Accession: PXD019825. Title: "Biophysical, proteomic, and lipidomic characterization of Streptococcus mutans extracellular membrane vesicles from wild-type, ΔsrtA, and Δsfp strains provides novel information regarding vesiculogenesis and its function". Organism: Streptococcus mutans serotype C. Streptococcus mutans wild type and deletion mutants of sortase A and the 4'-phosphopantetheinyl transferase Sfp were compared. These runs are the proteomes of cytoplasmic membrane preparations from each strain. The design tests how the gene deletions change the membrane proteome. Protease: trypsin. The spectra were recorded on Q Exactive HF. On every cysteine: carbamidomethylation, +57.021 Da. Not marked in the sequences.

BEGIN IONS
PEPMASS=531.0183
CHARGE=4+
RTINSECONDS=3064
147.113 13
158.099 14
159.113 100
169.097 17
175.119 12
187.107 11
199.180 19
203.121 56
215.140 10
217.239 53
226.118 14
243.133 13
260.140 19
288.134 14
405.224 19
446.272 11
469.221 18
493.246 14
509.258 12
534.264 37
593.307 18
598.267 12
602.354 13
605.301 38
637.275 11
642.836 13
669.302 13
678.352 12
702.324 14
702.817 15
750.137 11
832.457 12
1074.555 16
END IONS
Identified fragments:
- y1, 175.119
- y3-CH4SO, 405.224
- y3, 469.221
- b9^2+, 509.258
- y4-CH4SO, 534.264
- b11^2+, 593.307
- y4, 598.267
- y5-CH4SO, 605.301
- b12^2+, 642.836
- y5, 669.302
- b13^2+, 678.352
Best match: ISVHINDTHPAVAPAEFM[+15.9949]R (confidence 0.90)
Monoisotopic mass: 2120.0473 Da
Precursor mass error: -1.5 ppm
Matched intensity: 30%
Bond coverage: 8 of 18
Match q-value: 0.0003
Protein match: Alpha-1,4 glucan phosphorylase (IGS65_001035, A0AAX1K3M9)
Location: 305-323
Taxon: Streptococcus mutans
Measured neutral mass: 2120.044 Da
Order taken from the database: I1-H9, P10-A11, F17-M18